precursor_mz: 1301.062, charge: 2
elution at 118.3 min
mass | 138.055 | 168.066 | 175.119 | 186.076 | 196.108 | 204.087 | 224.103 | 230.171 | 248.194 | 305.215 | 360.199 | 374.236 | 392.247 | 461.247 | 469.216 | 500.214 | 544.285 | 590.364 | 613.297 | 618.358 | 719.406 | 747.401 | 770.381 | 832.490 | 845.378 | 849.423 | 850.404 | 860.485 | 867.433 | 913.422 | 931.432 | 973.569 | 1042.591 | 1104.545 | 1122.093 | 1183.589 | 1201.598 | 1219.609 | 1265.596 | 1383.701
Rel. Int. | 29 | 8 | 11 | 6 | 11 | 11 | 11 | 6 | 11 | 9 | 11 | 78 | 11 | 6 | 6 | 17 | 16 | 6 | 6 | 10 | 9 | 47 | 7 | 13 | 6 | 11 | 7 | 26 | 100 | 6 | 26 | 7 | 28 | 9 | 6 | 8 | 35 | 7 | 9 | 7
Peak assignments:
175.119  y1
360.199  y3
461.247  y4
931.432  y8
845.378  b4
544.285  y5-CH4SO
770.381  y7-CH4SO
867.433  y8-CH4SO
913.422  y8-H2O
1265.596  y12-H3PO4
618.358  b3-H3PO4
747.401  b4-H3PO4
860.485  b5-H3PO4
973.569  b6-H3PO4
305.215  intact tag
Best candidate: (+304.21)-S(+79.97)PFEIIS(+79.97)PPAS(+79.97)PPEM(+15.99)TGQR - very likely, 95%
Mods: a TMTpro tag on the N-terminus, phosphorylation on S1, phosphorylation on S7, phosphorylation on S11 and oxidation on M15
Chemical formula: C98[13C]7H169N24[15N]2O42P3S
Share of listed intensity explained: 45%
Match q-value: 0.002
Protein: Microtubule-associated protein 1A (Map1a, Q9QYR6)
Residues: 1762-1780
Measured neutral mass: 2600.109 Da
Order not fixed by the main ion series: S1-E4, I5-S11, P12-M15, G17-Q18

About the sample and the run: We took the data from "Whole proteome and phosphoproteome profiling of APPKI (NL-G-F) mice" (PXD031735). Material from Mus musculus was analysed. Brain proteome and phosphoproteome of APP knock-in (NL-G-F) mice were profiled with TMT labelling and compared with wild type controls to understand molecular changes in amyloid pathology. Brains lysed, digested, labeled with 16 TMT tags and pooled; basic pH RP fractionation, 95% phosphopeptide enrichment and 5% whole proteome; nano-LC 2.5 h (proteome) or 4 h (phospho) gradient on Q Exactive HF. Proteolysis: trypsin. Run on Q Exactive HF, fragmented with HCD.